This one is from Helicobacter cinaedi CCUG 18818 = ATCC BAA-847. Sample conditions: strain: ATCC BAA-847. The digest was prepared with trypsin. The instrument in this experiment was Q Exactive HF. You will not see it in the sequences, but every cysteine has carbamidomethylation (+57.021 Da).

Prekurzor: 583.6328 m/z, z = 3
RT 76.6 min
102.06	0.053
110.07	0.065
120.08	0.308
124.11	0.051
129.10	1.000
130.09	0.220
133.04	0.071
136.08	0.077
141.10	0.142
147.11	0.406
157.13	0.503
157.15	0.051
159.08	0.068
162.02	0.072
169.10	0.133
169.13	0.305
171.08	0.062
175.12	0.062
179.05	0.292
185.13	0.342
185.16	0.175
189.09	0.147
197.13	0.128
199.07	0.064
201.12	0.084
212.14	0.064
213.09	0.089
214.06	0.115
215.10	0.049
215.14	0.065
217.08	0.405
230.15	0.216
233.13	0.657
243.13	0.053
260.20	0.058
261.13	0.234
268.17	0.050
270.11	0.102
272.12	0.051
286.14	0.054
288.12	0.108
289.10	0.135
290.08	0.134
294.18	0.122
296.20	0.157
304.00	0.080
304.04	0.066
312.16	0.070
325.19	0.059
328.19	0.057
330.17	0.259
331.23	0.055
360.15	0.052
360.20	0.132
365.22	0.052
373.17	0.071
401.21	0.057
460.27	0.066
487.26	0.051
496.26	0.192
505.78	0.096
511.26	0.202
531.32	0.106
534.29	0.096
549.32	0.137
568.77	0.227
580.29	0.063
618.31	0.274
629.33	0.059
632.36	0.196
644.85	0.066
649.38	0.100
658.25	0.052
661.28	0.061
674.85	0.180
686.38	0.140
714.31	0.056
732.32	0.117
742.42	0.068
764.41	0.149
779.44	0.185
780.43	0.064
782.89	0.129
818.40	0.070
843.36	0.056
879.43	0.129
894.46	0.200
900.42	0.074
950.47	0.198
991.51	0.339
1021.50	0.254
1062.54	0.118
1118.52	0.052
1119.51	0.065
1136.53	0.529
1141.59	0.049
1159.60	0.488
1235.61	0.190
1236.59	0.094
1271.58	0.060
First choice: LASELVDAAN(deam)DRGAAFK (99%)
Mods: deamidation on N10 | Formula: C75H121N21O27 | Monoisotopic mass: 1747.8741 Da | Error: +1.4 ppm | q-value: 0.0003 | Protein: Small ribosomal subunit protein uS7 (rpsG, A0AAI8MPA9) | Species: Helicobacter cinaedi
Ions assigned:
102.06  E immonium
120.08  F immonium
129.10  y1-H2O
130.09  y1-NH3
147.11  y1
157.13  a2
185.13  b2
270.11  internal ASE-H2O
286.14  internal VDA
288.12  internal ASE
294.18  y2
312.16  internal SEL-H2O
325.19  y6^2
328.19  internal LVD
330.17  internal SEL
365.22  y3
401.21  b4
511.26  y10^2
568.77  y11^2
618.31  y12^2
632.36  y6-NH3
649.38  y6
674.85  y13^2
764.41  y7
782.89  y15^2
818.40  y16^2
879.43  y8
950.47  y9
1021.50  y10
1118.52  y11-H2O
1119.51  y11-NH3
1136.53  y11
1235.61  y12